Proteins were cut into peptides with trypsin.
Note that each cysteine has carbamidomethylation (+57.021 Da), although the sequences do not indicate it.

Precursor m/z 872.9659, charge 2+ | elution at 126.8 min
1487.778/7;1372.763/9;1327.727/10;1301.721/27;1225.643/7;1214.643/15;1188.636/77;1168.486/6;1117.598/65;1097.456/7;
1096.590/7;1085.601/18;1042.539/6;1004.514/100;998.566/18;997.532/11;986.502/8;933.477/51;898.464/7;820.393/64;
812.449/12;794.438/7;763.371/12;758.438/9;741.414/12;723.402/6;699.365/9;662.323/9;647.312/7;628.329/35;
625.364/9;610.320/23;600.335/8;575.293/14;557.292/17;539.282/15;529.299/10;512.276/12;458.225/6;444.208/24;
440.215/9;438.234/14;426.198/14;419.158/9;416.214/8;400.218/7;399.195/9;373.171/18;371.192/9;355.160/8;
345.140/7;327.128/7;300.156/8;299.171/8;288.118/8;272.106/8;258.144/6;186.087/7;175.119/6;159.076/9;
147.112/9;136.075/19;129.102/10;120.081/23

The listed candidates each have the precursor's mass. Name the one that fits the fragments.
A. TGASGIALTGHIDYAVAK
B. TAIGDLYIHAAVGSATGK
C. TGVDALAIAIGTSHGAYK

Pick C, TGVDALAIAIGTSHGAYK. The matched b and y ions number 2 for A, 4 for B and 21 for C.

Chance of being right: 0.99
Labelled peaks:
1004.514: y10
1188.636: y12
1117.598: y11
820.393: y8
933.477: y9
628.329: b7
1301.721: y13
444.208: b5
610.320: b7-H2O
136.075: imm Y
373.171: b4
557.292: b6
539.282: b6-H2O
438.234: y4
575.293: y5
426.198: b5-H2O
763.371: y7
741.414: b8
812.449: b9
129.102: y1-H2O
529.299: a6
147.112: y1
159.076: b2
1372.763: y14
662.323: y6
371.192: internal DALA
355.160: b4-H2O
416.214: a5
986.502: y10-H2O
300.156: internal DAL
600.335: a7
1487.778: y15
794.438: b9-H2O
723.402: b8-H2O
258.144: b3